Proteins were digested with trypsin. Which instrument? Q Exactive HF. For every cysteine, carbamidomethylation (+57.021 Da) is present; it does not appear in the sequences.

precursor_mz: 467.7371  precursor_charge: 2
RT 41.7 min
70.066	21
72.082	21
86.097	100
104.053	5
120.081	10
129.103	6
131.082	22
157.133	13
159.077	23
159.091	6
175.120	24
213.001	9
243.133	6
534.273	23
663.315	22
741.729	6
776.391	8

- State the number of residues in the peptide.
  A total of 8 residues.

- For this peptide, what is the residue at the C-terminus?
  R, arginine.

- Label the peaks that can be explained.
  immonium L/I at 86.097 | immonium M at 104.053 | a2 at 131.082 | b2 at 159.077 | y1 at 175.120 | internal LE at 243.133 | y4 at 534.273 | y5 at 663.315

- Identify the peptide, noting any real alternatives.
    SALEMIDR | 99%

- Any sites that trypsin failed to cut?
  Zero.

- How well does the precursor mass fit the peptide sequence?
  Error in ppm: +0.7 (calculated m/z 467.7368).